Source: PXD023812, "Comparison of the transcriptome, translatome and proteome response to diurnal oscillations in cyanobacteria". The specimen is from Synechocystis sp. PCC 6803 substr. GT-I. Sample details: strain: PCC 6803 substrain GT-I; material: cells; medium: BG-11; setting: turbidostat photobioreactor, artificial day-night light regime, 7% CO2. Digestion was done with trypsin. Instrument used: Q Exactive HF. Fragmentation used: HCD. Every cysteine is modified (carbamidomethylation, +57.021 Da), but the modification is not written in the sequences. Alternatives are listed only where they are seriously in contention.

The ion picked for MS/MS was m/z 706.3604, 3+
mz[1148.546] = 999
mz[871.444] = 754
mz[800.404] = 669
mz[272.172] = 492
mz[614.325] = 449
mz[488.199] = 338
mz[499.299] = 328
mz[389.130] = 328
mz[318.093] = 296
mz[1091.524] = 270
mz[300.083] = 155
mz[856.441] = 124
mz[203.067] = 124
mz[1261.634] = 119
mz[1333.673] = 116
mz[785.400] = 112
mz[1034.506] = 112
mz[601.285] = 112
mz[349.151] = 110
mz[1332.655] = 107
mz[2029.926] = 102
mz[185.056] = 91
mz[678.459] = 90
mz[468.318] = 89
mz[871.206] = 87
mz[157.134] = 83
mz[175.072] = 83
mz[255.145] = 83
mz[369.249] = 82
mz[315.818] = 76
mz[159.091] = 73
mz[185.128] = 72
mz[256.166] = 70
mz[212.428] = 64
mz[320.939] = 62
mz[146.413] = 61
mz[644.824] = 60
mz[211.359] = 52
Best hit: DSDAVLLAAIGGYAWDNLPR
Confidence: confident, 99%
Mods: none
Precursor error: +0.2 ppm
Peak labels: 272.172: y2 +PR | 499.299: y4 +NL | 614.325: y5 +D | 800.404: y6 +W | 871.444: y7 +A | 1034.506: y8 +Y | 1091.524: y9 +G | 1148.546: y10 +G | 1261.634: y11 +I | 203.067: b2 +DS | 318.093: b3 +D | 389.130: b4 +A | 488.199: b5 +V | 601.285: b6 +L | 785.400: b8 +LA | 856.441: b9 +A | 255.145: y2-NH3 | 185.056: b2-H2O | 300.083: b3-H2O | 175.072: a2 | 157.134: internal LA-CO | 185.128: internal LA | 256.166: internal LAA | 349.151: internal GGYA | 369.249: internal LLAA | 159.091: Imm-W